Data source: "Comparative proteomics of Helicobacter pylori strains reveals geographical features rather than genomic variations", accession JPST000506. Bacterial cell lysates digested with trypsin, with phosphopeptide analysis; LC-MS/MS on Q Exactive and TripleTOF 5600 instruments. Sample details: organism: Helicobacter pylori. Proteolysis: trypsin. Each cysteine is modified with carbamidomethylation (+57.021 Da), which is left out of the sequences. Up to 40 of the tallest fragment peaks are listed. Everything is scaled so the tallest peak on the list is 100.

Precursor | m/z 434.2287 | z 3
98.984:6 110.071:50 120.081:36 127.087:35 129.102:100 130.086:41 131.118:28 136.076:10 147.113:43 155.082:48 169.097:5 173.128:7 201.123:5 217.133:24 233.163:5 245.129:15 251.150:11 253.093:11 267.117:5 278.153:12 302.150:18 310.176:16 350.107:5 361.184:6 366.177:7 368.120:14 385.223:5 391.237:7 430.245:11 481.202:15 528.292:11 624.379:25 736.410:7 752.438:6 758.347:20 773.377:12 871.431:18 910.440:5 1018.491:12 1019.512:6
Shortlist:
1. KGPFIDDHLMK 99%
Molecular formula: C59H93N15O16S
Calculated mass: 1299.6645 Da
Precursor mass error: -0.2 ppm
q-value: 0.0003
Protein: Small ribosomal subunit protein uS19 (rpsS, P56026)
Location: 7-17
Organism: Helicobacter pylori
Order taken from the database: K1-P3
Annotation: 110.07: imm. H; 120.08: imm. F; 129.10: y1-H2O; 130.09: y1-NH3; 147.11: y1; 169.10: b2-NH3; 278.15: y2; 302.15: int GPF; 366.18: int DHL; 368.12: int DDH; 391.24: y3; 430.25: b4; 481.20: int IDDH; 528.29: y4; 758.35: y6; 773.38: b7; 871.43: y7; 910.44: b8; 1018.49: y8